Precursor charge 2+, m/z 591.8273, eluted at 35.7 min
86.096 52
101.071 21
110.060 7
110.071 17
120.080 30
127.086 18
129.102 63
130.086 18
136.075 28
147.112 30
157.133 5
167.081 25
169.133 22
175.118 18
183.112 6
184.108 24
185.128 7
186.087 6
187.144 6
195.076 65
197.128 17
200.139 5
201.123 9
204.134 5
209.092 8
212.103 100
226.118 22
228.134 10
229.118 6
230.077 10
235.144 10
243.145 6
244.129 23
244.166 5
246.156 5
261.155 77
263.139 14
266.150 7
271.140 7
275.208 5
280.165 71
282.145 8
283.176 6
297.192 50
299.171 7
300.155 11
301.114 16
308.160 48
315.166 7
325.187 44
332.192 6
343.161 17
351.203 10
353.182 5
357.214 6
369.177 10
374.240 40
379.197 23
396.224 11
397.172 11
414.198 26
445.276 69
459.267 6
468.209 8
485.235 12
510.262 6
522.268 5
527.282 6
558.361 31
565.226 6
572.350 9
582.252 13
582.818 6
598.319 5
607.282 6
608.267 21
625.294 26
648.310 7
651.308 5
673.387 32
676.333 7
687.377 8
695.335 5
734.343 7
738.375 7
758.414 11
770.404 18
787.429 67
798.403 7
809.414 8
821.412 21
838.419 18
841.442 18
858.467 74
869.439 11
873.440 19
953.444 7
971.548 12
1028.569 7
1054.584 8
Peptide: (+26)-QGLANDIALNK
Certainty: 90%
Theoretical neutral mass: 1181.6404 Da | Mass error: -0.3 ppm | Cleavages seen: 10 of 10 | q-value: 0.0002 | Observed mass: 1181.640 Da | Residues the ladder does not order: none
Peaks accounted for:
86.10 imm. L/I
101.07 imm. Q
127.09 a1
129.10 y1-H2O
130.09 y1-NH3
147.11 y1
157.13 int(LA-CO)
184.11 a2
185.13 int(LA)
186.09 int(AN)
195.08 b2-NH3
200.14 int(LN-CO)
201.12 int(DI-CO)
212.10 b2
228.13 int(LN)
229.12 int(DI)
230.08 int(ND)
243.15 y2-H2O
244.13 y2-NH3
261.16 y2
297.19 a3
299.17 int(LAN)
300.16 int(DIA)
301.11 int(AND)
308.16 b3-NH3
325.19 b3
343.16 int(NDI)
357.21 y3-NH3
374.24 y3
379.20 b4-NH3
396.22 b4
414.20 int(LAND)
445.28 y4
510.26 b5
558.36 y5
582.82 prec-H2O++
607.28 b6-H2O
608.27 b6-NH3
625.29 b6
673.39 y6
738.38 b7
770.40 y7-NH3
787.43 y7
809.41 b8
841.44 y8-NH3
858.47 y8
971.55 y9
1028.57 y10

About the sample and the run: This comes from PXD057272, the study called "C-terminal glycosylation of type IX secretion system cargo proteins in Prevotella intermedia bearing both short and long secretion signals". Organism(s): Prevotella intermedia ATCC 25611 = DSM 20706. Sample conditions: strain: ATCC 25611; medium: brain-heart infusion and tryptic soy broth with hemin, vitamin K and cysteine; time: 24 h growth. Digested with trypsin. The data come from Orbitrap Fusion Lumos.